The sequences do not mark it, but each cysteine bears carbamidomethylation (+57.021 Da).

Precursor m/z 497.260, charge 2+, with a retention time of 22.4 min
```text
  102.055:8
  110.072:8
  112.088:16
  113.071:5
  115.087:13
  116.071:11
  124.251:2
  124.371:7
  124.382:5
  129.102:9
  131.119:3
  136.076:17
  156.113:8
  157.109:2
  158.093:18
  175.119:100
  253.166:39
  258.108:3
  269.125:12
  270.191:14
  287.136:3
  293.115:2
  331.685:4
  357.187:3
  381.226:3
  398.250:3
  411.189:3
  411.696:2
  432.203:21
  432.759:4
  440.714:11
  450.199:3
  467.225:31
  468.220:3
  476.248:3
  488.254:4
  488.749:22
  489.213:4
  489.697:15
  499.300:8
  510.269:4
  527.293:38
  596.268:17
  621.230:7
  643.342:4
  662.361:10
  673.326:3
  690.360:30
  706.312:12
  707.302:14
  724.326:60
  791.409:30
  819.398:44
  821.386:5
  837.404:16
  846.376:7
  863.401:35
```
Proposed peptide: IRQEYER
Probability: 99%
Competing matches: n/a
Modified residues: none
Formula: C42H68N14O14
Theoretical neutral mass: 992.5039 Da
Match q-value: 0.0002
Neutral mass: 992.505 Da
Order not shown by the fragments: none
Ions assigned:
E immonium	102.06
R-17 immonium	112.09
Y immonium	136.08
y1-18	157.11
y1-17	158.09
y1	175.12
b2-17	253.17
QE internal	258.11
b2	270.19
y2-17	287.14
EY internal	293.12
b3-17	381.23
b3	398.25
y6-17^2+	432.20
y6^2+	440.71
y3-17	450.20
y3	467.23
precursor-18^2+	488.25
precursor-17^2+	488.75
a4	499.30
b4-17	510.27
b4	527.29
y4	596.27
a5	662.36
b5-17	673.33
b5	690.36
y5-18	706.31
y5-17	707.30
y5	724.33
a6	791.41
b6	819.40
y6-17	863.40

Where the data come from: Digested with trypsin. Spectra from Q Exactive.